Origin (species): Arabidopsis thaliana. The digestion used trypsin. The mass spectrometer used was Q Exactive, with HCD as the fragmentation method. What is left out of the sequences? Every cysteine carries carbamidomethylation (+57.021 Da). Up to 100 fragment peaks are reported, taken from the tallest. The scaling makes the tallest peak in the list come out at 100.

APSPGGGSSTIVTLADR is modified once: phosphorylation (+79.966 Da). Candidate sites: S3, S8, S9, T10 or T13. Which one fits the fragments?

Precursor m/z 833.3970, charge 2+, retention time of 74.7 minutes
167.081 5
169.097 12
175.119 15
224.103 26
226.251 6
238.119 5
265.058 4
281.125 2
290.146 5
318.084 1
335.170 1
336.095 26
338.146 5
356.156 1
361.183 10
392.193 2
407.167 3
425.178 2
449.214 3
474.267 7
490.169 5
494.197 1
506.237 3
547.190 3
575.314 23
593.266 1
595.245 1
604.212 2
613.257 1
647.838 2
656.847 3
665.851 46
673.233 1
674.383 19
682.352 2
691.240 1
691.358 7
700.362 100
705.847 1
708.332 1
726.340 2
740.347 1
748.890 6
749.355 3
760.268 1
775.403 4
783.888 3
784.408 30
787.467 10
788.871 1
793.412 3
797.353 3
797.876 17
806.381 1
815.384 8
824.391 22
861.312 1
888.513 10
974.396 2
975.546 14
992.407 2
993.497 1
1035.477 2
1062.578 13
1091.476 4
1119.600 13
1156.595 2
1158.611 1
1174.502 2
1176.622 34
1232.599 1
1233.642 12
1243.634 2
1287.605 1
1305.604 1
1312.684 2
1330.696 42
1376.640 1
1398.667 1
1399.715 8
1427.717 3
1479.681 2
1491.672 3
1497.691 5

On the basis of y(14) 2+ at 665.851, y(12) at 1176.622 and y(14) at 1330.696, the site that fits is S3, not S8. Ion(s) y(14) 2+ at 665.851, y(12) at 1176.622 and y(14) at 1330.696: match for S3, no match for S9. The ions y(14) 2+ at 665.851, y(12) at 1176.622 and y(14) at 1330.696 fit S3 and not T10. The modification resides on S3; written in full, APS[Phospho]PGGGSSTIVTLADR.

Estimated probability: 0.99
Fragment annotation: b(2) at 169.097, y(1) at 175.119, b(3)-H3PO4 at 238.119, int(PS[Phospho]) at 265.058, y(2) at 290.146, b(3)-H2O at 318.084, b(4)-H3PO4 at 335.170, b(3) at 336.095, int(PGGGS) at 356.156, y(3) at 361.183, b(5)-H3PO4 at 392.193, b(6)-H3PO4 at 449.214, y(4) at 474.267, b(5) at 490.169, b(7)-H3PO4 at 506.237, b(6) at 547.190, y(5) at 575.314, b(8)-H3PO4 at 593.266, b(7) at 604.212, y(14)-H2O 2+ at 656.847, y(14) 2+ at 665.851, b(8)-H2O at 673.233, y(6) at 674.383, b(8) at 691.240, y(15)-H3PO4 2+ at 700.362, y(15)-H2O 2+ at 740.347, y(16)-H3PO4 2+ at 748.890, y(15) 2+ at 749.355, b(9)-H2O at 760.268, precursor-H3PO4 2+ at 784.408, y(7) at 787.467, y(16)-H2O 2+ at 788.871, y(16) 2+ at 797.876, precursor-H2O 2+ at 824.391, b(10)-H2O at 861.312, y(8) at 888.513, b(11)-H2O at 974.396, y(9) at 975.546, b(11) at 992.407, b(12)-H3PO4 at 993.497, y(10) at 1062.578, b(12) at 1091.476, y(11) at 1119.600, y(12)-H2O at 1158.611, y(12) at 1176.622, y(13) at 1233.642, b(14)-H2O at 1287.605, b(14) at 1305.604, y(14)-H2O at 1312.684, y(14) at 1330.696, b(15) at 1376.640, y(15)-H3PO4 at 1399.715, y(15)-H2O at 1479.681, b(16) at 1491.672, y(15) at 1497.691